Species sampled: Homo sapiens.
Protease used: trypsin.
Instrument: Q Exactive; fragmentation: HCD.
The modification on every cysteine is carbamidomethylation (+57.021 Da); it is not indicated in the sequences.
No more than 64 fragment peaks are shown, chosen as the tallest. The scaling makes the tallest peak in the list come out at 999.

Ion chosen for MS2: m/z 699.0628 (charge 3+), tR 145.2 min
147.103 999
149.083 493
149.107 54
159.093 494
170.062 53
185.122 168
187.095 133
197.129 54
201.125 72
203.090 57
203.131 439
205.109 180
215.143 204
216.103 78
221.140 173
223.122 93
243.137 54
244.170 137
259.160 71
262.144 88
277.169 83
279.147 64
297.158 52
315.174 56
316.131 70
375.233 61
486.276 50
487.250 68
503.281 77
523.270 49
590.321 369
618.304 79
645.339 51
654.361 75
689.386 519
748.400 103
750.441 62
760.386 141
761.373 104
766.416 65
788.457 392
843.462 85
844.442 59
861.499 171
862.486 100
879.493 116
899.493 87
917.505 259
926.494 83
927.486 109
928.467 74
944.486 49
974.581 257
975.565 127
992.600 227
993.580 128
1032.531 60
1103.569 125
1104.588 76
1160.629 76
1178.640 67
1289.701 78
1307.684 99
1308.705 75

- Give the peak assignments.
  - 159.093: imm(W)
- 201.125: internal LS
- 215.143: a2
- 243.137: b2
- 262.144: y2
- 316.131: internal WE
- 375.233: y3
- 503.281: y4
- 590.321: y5
- 645.339: b11-H2O 2+
- 654.361: b11 2+
- 689.386: y6
- 748.400: b7-H2O
- 766.416: b7
- 788.457: y7
- 861.499: b8-H2O
- 879.493: b8
- 899.493: y8-H2O
- 917.505: y8
- 974.581: b9-H2O
- 992.600: b9
- 1103.569: y9
- 1160.629: b10-H2O
- 1178.640: b10
- 1289.701: b11-H2O
- 1307.684: b11

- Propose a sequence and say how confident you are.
  1. ELSVLHSLLWEVVSQLDK | 99%

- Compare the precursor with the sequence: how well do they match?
  Since the calculated m/z is 699.0526, the error works out to +14.5 ppm.

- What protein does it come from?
  Ras GTPase-activating protein nGAP (RASAL2, Q9UJF2), residues 572 to 589.